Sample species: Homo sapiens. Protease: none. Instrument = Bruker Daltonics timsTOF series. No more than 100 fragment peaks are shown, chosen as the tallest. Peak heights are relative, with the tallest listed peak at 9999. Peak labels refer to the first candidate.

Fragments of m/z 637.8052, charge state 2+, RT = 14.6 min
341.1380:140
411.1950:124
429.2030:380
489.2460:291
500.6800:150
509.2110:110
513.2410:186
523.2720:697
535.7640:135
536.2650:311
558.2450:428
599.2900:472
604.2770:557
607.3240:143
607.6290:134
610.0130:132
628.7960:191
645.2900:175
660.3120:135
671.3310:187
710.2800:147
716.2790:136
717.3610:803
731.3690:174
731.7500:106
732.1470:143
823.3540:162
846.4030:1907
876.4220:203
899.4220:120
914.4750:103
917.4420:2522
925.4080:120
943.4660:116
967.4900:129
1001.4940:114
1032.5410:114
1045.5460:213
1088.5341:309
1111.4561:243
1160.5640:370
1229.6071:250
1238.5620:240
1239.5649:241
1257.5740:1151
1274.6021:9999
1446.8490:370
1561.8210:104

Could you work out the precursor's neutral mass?
It is 1273.596 Da, since (m/z − 1.00728) × 2 gives that value.

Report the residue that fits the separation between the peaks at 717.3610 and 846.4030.
The residue mass of glutamate (E) is 129.0426, which matches the gap of 129.0420.

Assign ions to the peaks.
341.1380 b3-17
411.1950 b4-18
429.2030 b4
489.2460 y3
523.2720 y8(2+)
535.7640 b9(2+)
558.2450 b5
604.2770 y4
628.7960 precursor-18(2+)
671.3310 b6
717.3610 y5
846.4030 y6
899.4220 y7-18
917.4420 y7
1045.5460 y8
1160.5640 y9
1274.6021 precursor

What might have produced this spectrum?
NDKAELDRQW (confidence 0.99)

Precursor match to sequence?
The calculated m/z comes out at 637.8098, for an error of -7.3 ppm.